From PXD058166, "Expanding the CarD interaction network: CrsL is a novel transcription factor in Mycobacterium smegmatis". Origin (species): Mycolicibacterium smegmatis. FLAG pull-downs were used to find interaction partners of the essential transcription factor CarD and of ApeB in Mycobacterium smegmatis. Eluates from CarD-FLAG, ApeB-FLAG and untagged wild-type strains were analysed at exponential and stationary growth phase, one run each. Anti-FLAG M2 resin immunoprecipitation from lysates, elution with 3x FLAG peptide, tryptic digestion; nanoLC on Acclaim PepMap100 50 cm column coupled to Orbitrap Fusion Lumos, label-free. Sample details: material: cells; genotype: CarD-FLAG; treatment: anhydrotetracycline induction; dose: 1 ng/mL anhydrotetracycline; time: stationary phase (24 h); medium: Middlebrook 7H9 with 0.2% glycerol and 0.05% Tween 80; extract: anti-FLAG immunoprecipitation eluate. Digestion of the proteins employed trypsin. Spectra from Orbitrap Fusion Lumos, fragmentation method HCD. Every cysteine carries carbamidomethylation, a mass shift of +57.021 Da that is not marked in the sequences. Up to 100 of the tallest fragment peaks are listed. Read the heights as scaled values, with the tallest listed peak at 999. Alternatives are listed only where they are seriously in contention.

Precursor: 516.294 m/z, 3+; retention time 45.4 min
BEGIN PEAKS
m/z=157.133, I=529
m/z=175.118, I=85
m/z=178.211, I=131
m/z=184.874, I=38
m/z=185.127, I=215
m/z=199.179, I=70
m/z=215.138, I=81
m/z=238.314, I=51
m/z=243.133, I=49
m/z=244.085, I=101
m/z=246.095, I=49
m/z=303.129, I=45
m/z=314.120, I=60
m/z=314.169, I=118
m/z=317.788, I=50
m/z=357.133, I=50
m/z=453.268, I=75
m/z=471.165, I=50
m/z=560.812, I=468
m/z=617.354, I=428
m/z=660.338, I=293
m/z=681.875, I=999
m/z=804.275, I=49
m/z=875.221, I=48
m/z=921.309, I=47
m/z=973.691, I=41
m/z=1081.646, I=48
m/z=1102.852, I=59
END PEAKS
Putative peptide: AIELSGASNLLFRR (confidence 0.90)
Modifications: none | Elemental formula: C68H115N21O20 | Calculated monoisotopic mass: 1545.8627 Da | Intensity explained: 71% | Organism: Mycolicibacterium smegmatis | Order not fixed by the main ion series: A1-I2, S5-A7, S8-R13
Interpreted peaks:
a(2): 157.13
y(1): 175.12
b(2): 185.13
int. IE-CO: 215.14
int. IE: 243.13
int. SGAS: 303.13
b(3): 314.17
y(7)^2: 453.27
y(10)^2: 560.81
y(11)^2: 617.35
y(12)^2: 681.88